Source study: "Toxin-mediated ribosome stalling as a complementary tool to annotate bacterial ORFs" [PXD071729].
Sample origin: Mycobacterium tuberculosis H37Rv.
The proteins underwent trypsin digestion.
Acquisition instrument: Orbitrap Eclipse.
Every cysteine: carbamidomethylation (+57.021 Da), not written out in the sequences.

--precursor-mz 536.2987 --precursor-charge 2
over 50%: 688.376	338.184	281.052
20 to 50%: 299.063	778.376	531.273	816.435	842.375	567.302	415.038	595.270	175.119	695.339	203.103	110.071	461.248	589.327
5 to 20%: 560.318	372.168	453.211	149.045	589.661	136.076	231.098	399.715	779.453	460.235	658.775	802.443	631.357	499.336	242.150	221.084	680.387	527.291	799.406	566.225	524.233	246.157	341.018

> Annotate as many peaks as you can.
* 175.12 = y1
* 246.16 = y2
* 399.72 = y9-18(2+)
* 461.25 = y5
* 527.29 = prec-18(2+)
* 560.32 = y6
* 631.36 = y7
* 688.38 = y8
* 799.41 = y9-17
* 816.44 = y9

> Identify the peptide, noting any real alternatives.
AALQGAVSAGAR
Certainty: 0.99

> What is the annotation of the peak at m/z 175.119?
What appears at m/z 175.119 is y1, namely the last residue (R), charge 1+.

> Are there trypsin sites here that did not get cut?
No missed sites.